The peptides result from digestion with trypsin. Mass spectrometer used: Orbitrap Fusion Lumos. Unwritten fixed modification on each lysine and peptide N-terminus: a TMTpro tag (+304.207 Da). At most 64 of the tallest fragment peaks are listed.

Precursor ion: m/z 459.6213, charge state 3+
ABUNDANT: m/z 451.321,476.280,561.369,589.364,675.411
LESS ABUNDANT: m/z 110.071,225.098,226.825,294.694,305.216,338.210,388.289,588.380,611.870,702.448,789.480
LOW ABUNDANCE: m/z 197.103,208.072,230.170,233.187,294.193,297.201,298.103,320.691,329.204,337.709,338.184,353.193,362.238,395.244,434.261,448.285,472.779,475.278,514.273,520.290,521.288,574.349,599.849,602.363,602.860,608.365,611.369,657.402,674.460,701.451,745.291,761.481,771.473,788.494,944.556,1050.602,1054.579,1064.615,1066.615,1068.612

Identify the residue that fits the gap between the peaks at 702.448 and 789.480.
The distance between the peaks is 87.032, which fits the residue mass of serine (S), 87.032.

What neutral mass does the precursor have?
It comes to 1375.842 Da, via (m/z − 1.00728) × 3.

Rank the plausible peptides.
GNLISHK (0.99)

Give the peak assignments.
- 451.321: y1+ +K
- 588.380: y2+ +H
- 294.694: y2++
- 675.411: y3+ +S
- 338.210: y3++
- 788.494: y4+ +I
- 362.238: b1+ +G
- 476.280: b2+ +N
- 589.364: b3+ +L
- 702.448: b4+ +I
- 789.480: b5+ +S
- 657.402: y3-H2O+
- 329.204: y3-H2O++
- 771.473: b5-H2O+
- 448.285: a2+
- 561.369: a3+
- 761.481: a5+
- 197.103: internal SH-CO
- 225.098: internal SH
- 338.184: internal ISH
- 110.071: imm(H)
- 305.216: cleaved tag

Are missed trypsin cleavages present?
Count: 0.